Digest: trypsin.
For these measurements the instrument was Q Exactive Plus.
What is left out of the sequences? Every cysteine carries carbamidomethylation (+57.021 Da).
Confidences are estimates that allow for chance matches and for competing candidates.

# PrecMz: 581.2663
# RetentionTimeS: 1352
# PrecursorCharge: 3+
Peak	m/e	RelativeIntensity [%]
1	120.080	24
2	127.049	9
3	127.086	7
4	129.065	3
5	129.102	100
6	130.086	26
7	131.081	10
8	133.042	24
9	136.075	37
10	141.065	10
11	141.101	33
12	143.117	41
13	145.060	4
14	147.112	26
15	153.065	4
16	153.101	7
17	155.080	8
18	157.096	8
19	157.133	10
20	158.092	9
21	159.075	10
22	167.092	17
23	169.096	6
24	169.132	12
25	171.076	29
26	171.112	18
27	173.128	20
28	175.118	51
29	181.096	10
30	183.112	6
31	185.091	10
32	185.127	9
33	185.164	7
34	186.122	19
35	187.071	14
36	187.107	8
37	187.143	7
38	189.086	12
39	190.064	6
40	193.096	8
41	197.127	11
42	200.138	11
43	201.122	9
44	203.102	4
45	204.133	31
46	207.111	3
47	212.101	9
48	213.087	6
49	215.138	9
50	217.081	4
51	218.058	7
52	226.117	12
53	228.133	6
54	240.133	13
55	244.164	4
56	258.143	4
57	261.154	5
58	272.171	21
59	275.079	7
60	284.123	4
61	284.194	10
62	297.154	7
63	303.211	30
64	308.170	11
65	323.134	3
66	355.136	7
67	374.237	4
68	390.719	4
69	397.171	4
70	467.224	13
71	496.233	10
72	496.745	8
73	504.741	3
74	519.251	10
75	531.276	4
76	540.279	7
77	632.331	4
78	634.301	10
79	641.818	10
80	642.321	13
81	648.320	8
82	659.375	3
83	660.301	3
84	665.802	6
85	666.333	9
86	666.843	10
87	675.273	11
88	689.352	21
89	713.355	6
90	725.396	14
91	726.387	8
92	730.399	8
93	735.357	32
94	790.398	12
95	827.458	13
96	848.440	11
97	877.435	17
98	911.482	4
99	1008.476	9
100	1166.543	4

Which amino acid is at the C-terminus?
That is arginine (R).

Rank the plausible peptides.
CGGSLTSACLSETDKR
Est. probability: 99%
Also possible: none

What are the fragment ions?
a1: 133.042
y1-NH3: 158.092
y1: 175.118
a2: 190.064
b2: 218.058
b3: 275.079
y2: 303.211
y8-NH3++: 496.233
y8++: 504.741
y11++: 634.301
y5: 648.320
y6: 735.357
y7: 848.440
y8: 1008.476
y10: 1166.543

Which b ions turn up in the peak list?
b2 and b3.

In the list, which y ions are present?
y1, y2, y5, y6, y7, y8, y10 and y11.

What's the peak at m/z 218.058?
What appears at m/z 218.058 is b2, namely the first 2 residues (CG), charge 1+.

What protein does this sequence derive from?
Uncharacterized protein (PTTT1_LOCUS23171, A0A8J9S5A5), residues 27 to 42.